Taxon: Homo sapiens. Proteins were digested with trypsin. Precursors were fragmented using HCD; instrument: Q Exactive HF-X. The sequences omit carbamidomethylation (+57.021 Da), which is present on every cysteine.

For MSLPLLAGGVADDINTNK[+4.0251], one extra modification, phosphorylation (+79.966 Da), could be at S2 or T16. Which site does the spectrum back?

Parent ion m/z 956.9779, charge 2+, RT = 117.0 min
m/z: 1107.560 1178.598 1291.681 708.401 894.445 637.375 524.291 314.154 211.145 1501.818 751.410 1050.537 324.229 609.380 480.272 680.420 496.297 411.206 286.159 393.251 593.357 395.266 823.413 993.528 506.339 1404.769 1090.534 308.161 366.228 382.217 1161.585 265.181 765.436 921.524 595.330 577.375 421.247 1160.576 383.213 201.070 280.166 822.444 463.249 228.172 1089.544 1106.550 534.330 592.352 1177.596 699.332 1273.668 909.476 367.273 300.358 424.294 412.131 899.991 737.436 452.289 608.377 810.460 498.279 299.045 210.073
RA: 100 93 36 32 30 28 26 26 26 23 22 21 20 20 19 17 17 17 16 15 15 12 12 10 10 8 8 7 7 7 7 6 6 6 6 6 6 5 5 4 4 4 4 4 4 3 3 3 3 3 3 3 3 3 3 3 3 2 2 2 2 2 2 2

The ions y11+ at 1107.560, y12+ at 1178.598 and y13+ at 1291.681 fit S2 and not T16. Position of the modification: S2. Written out: MS[+79.9663]LPLLAGGVADDINTNK[+4.0251].

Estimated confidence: 0.99
Matched peaks:
| m/z | ion |
|---|---|
| 265.181 | y2+ |
| 366.228 | y3+ |
| 480.272 | y4+ |
| 593.357 | y5+ |
| 823.413 | y7+ |
| 894.445 | y8+ |
| 1050.537 | y10+ |
| 1107.560 | y11+ |
| 1178.598 | y12+ |
| 1291.681 | y13+ |
| 1404.769 | y14+ |
| 1501.818 | y15+ |
| 751.410 | y15++ |
| 299.045 | b2+ |
| 412.131 | b3+ |
| 1090.534 | b11+ |
| 463.249 | y4-NH3+ |
| 1089.544 | y11-H2O+ |
| 1160.576 | y12-H2O+ |
| 1273.668 | y13-H2O+ |
| 201.070 | b2-H3PO4+ |
| 314.154 | b3-H3PO4+ |
| 411.206 | b4-H3PO4+ |
| 524.291 | b5-H3PO4+ |
| 637.375 | b6-H3PO4+ |
| 765.436 | b8-H3PO4+ |
| 921.524 | b10-H3PO4+ |
| 211.145 | int. LP |
| 324.229 | int. LPL |
| 395.266 | int. PLLA |
| 452.289 | int. PLLAG |
| 1161.585 | y12-H2O+ 13C |